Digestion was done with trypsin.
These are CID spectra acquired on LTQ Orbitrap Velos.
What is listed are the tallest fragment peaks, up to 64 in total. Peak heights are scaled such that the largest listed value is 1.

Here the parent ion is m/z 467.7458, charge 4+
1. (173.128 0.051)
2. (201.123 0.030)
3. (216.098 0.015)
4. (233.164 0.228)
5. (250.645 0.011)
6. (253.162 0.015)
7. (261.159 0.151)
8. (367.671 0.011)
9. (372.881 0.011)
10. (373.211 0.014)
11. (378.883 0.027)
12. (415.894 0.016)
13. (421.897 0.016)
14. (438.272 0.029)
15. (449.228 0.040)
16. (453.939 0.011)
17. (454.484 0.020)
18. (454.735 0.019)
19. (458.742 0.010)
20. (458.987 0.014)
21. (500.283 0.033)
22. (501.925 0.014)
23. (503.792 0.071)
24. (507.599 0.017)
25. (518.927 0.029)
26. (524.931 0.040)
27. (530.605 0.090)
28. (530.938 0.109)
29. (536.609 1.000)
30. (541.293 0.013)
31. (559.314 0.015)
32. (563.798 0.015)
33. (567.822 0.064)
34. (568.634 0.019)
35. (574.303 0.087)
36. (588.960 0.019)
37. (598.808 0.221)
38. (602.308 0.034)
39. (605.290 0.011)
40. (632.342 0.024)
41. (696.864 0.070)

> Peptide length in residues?
15 residues long.

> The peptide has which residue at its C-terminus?
K, lysine.

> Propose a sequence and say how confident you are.
FLSQEEQMLKEMVKK
Reliability: 99%

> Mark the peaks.
y4^2 at 253.162, y7^2 at 438.272, y8^2 at 503.792, y9^2 at 567.822, y9^3 at 378.883, y10^2 at 632.342, y10^3 at 421.897, y11^2 at 696.864, y12^3 at 507.599, y13^3 at 536.609, y14^3 at 574.303, b2 at 261.159, b5 at 605.290, y9-NH3^2 at 559.314, a2 at 233.164, internal LS-CO at 173.128, internal LS at 201.123, internal SQ at 216.098

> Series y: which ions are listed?
y4, y7, y8, y9, y10, y11, y12, y13 and y14.

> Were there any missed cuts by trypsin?
The chain stayed uncut after K10 and K14, which makes 2.